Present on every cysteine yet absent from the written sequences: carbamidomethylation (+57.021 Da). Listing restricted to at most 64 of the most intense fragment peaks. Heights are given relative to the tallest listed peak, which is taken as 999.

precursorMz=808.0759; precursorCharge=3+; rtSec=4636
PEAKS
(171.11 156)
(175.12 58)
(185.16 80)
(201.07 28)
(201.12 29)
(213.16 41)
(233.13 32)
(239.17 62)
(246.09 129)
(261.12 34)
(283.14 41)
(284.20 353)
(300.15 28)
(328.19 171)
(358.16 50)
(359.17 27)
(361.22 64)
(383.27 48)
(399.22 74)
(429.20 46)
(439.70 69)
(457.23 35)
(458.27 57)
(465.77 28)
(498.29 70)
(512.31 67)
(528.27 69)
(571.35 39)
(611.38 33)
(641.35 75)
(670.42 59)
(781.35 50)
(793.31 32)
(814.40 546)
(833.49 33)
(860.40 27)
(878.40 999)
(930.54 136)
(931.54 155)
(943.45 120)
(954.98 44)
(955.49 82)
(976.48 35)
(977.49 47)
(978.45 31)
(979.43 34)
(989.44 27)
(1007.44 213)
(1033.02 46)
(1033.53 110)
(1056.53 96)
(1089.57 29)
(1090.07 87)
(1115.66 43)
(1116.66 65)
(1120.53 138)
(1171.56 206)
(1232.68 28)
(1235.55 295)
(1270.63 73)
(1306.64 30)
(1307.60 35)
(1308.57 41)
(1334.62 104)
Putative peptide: MNLGVGAYRDDN[Deamidated]GKPYVLPSVR (0.35)
Matched peaks: y1+ (175.12) | b2+ (246.09) | b3+ (359.17) | y3+ (361.22) | y4+ (458.27) | y8++ (465.77) | y5+ (571.35) | y6+ (670.42) | y7+ (833.49) | y8+ (930.54) | y8+ M+1 (931.54) | y10+ (1115.66)

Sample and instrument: Biological source: Homo sapiens. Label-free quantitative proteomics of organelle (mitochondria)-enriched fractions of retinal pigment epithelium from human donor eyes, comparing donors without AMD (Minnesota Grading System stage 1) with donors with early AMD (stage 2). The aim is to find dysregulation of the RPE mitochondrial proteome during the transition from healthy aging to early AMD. Sample conditions: material: retinal pigment epithelium, organelle-enriched fraction; clinical group: early AMD (Minnesota Grading System stage 2). Protease: trypsin. Instrument | Orbitrap Fusion Lumos.